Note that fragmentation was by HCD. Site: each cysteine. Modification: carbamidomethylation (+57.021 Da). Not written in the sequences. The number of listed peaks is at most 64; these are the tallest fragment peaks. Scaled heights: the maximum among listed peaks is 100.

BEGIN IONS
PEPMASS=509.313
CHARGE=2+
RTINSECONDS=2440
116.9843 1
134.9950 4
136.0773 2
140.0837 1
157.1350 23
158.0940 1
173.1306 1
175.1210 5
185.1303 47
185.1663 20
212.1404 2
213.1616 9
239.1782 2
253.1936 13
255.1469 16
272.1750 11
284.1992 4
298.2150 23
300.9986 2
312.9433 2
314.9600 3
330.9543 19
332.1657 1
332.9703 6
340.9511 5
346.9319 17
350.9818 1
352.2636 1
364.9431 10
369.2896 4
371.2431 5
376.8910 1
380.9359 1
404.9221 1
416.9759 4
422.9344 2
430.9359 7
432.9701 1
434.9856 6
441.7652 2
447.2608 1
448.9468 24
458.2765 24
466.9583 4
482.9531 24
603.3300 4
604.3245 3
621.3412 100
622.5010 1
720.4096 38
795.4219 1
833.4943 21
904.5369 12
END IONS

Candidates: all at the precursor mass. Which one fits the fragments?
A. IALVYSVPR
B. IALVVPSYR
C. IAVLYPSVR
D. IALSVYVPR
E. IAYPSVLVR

Answer: A
Matching the b and y ions to the spectrum gives 10 for A, 7 for B, 7 for C, 8 for D and 4 for E.

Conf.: 0.99
Explained peaks:
| m/z | ion |
|---|---|
| 136.0773 | imm(Y) |
| 157.1350 | a(2) |
| 158.0940 | y(1)-NH3 |
| 175.1210 | y(1) |
| 185.1303 | b(2) |
| 185.1663 | LV-CO internal |
| 213.1616 | LV internal |
| 255.1469 | y(2)-NH3 |
| 272.1750 | y(2) |
| 284.1992 | ALV internal |
| 298.2150 | b(3) |
| 371.2431 | y(3) |
| 447.2608 | ALVY internal |
| 458.2765 | y(4) |
| 603.3300 | y(5)-H2O |
| 621.3412 | y(5) |
| 720.4096 | y(6) |
| 833.4943 | y(7) |
| 904.5369 | y(8) |